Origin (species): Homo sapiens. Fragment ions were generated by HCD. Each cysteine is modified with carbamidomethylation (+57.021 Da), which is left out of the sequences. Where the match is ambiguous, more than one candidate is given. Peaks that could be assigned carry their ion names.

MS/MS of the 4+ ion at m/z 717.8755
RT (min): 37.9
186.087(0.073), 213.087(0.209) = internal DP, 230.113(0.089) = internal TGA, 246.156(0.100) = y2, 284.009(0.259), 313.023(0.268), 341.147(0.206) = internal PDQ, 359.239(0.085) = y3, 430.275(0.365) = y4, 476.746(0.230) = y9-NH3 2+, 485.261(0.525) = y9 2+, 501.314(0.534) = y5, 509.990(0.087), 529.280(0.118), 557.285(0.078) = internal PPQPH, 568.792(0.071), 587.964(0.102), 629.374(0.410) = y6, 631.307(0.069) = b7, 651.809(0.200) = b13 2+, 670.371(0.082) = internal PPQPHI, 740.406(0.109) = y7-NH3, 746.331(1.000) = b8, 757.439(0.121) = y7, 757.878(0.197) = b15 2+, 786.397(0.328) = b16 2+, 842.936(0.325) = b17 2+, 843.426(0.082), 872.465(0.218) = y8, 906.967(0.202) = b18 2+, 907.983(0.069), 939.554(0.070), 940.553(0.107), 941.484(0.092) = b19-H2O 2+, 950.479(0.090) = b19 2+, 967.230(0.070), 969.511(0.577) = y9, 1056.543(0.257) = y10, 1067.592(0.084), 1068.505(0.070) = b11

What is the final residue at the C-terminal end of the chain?
R (arginine).

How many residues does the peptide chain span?
Number of residues: 28.

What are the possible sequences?
KDSTGAADPPQPHIVGIQSPDQQAALAR, probability 99%

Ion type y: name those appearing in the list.
y2, y3, y4, y5, y6, y7, y8, y9 and y10.

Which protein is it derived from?
Evolutionarily conserved signaling intermediate in Toll pathway, mitochondrial (ECSIT, Q9BQ95), residues 251 to 278.